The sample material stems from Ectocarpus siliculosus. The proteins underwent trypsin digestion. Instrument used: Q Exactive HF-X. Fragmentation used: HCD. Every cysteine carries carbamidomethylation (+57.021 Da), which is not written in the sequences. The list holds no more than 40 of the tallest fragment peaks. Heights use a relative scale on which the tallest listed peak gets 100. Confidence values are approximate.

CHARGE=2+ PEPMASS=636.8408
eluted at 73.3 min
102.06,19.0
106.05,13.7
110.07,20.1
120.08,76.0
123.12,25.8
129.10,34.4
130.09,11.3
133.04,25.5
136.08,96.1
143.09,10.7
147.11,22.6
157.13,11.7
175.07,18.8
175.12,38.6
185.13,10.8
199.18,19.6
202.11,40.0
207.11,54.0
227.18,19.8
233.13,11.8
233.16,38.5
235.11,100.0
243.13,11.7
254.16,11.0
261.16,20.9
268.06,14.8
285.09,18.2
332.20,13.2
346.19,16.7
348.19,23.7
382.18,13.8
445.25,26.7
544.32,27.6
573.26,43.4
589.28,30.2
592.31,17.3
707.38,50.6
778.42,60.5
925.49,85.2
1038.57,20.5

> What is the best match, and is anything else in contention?
YAIFAYVVGNR
Est. probability: 0.99
Alternatives: none close

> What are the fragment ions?
120.08 [imm F]; 136.08 [imm Y]; 157.13 [internal-AI-CO]; 175.12 [y1]; 185.13 [internal-AI]; 207.11 [a2]; 233.16 [internal-IF-CO]; 235.11 [b2]; 261.16 [internal-IF]; 332.20 [internal-AIF]; 346.19 [y3]; 348.19 [b3]; 382.18 [internal-FAY]; 445.25 [y4]; 544.32 [y5]; 707.38 [y6]; 778.42 [y7]; 925.49 [y8]; 1038.57 [y9]

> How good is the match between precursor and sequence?
Using the theoretical m/z of 636.8404, one obtains an error of +0.6 ppm.

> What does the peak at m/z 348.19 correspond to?
For m/z 348.19, the assignment is b3: the first 3 residues (YAI), charge 1+.

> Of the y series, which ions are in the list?
y1, y3, y4, y5, y6, y7, y8 and y9.